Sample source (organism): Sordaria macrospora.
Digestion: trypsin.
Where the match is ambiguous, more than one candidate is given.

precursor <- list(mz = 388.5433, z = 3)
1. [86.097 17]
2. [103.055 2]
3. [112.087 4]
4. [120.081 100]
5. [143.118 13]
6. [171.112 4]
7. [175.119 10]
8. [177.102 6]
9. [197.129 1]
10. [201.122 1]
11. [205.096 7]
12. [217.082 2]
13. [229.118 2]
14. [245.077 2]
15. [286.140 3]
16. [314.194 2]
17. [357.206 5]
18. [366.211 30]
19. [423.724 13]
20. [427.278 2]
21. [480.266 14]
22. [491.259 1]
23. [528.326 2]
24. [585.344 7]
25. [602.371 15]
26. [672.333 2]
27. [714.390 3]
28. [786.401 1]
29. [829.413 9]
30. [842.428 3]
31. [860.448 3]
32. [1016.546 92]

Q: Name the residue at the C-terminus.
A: That is arginine (R).

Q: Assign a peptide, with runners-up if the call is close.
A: FGIDEGTLRR (confidence 0.99)

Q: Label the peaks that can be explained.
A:
mz,ion
86.097,imm. L/I
112.087,imm. R-NH3
120.081,imm. F
143.118,int GI-CO
171.112,int GI
175.119,y_1
177.102,a_2
201.122,int ID-CO
205.096,b_2
217.082,int DE-CO
229.118,int ID
245.077,int DE
286.140,int GID
314.194,y_2-NH3
357.206,y_6-H2O 2+
366.211,y_6 2+
423.724,y_7 2+
427.278,y_3-NH3
480.266,y_8 2+
528.326,y_4-NH3
585.344,y_5-NH3
602.371,y_5
714.390,y_6-NH3
829.413,y_7-NH3
1016.546,y_9

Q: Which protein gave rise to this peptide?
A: GTP cyclohydrolase II (SMACR_07018, A0A8S8ZCW7), residues 273 to 282.

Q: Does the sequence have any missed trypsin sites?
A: 1, on the C-terminal side of R9.

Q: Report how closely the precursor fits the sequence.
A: The theoretical value, m/z 388.5438, yields a relative error of -1.2 ppm.

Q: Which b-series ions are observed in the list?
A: b2.